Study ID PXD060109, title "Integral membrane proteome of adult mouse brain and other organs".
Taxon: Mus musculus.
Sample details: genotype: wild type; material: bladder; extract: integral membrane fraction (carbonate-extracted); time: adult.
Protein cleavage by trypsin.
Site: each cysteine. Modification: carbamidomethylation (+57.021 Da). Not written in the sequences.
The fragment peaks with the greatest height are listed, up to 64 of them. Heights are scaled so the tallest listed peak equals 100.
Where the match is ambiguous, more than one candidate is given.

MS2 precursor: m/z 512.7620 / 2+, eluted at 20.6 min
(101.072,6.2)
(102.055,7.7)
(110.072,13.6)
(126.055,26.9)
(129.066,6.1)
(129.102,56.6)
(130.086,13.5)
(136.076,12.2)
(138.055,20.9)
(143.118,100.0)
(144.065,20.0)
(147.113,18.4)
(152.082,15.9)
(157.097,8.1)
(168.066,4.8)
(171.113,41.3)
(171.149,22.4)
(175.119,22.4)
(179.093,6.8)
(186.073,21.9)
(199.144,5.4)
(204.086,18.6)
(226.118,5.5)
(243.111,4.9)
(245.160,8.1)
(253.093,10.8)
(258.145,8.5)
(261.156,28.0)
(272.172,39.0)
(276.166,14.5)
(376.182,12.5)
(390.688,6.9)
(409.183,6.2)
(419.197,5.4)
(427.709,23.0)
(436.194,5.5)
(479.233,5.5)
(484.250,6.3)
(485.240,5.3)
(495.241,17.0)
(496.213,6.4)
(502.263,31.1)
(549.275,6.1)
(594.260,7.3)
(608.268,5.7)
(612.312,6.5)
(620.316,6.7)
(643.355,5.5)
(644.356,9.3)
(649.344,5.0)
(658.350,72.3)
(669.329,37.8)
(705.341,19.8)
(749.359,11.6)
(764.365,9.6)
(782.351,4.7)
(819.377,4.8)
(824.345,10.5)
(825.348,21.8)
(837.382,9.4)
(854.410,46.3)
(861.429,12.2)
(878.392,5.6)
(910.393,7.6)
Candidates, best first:
* GLGQGVHDNK [99%]
Mods: none
Monoisotopic mass: 1023.5098 Da
Precursor error: -0.3 ppm
Cleavages seen: 7 of 9
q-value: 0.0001
From protein: Alpha-mannosidase 2 (Man2a1, P27046)
Protein positions: 966-975
Measured neutral mass: 1023.509 Da
What each peak is:
- a2, 143.118
- y1-H2O, 129.102
- y8, 854.410
- b2, 171.113
- y6, 669.329
- y2, 261.156
- y8²⁺, 427.709
- y1, 147.113
- imm H, 110.072
- y1-NH3, 130.086
- y3, 376.182
- b8, 764.365
- y8-NH3, 837.382
- y7-NH3²⁺, 390.688
- y5, 612.312
- y4-NH3, 496.213
- y9²⁺, 484.250
- int(GVHD), 409.183
- imm Q, 101.072
- y8-NH3²⁺, 419.197
- b7, 649.344
- int(GQG), 243.111